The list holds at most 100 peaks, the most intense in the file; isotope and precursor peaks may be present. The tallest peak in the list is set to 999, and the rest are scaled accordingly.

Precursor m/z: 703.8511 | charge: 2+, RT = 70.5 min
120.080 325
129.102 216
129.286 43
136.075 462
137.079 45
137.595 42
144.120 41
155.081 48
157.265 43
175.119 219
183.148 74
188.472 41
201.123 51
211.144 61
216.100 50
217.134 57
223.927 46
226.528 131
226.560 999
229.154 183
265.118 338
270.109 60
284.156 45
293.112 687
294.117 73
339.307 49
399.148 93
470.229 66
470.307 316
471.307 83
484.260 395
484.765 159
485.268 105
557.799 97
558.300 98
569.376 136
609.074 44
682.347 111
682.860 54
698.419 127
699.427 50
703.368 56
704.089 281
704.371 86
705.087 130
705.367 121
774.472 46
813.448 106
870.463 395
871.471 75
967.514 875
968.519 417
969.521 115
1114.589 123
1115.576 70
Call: YEFPGDEVPVVR (confident, 99%)
Elemental formula: C65H95N15O20; Theoretical neutral mass: 1405.6878 Da; Mass error: -0.1 ppm; Share of listed intensity explained: 65%; Species: Fervidobacterium changbaicum; Observed mass: 1405.688 Da; Order not shown by the fragments: Y1-E2, P9-V11
Assignments:
F immonium 120.080
Y immonium 136.075
Y immonium iso1 137.079
internal PG 155.081
y1 175.119
a2 265.118
internal PGD 270.109
b2 293.112
b2 iso1 294.117
internal PGDE 399.148
y4 470.307
y4 iso1 471.307
y9++ 484.260
y9++ iso1 484.765
y9++ iso2 485.268
y10++ 557.799
y10++ iso1 558.300
y5 569.376
y6 698.419
y6 iso1 699.427
y7 813.448
y8 870.463
y8 iso1 871.471
y9 967.514
y9 iso1 968.519
y9 iso2 969.521
y10 1114.589

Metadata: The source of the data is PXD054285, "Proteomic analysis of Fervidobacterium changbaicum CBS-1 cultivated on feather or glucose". Organism of origin: Fervidobacterium changbaicum. The sample: strain: CBS-1; genome: CP026721. Proteins were digested with trypsin. The spectra were recorded on Orbitrap Exploris 480.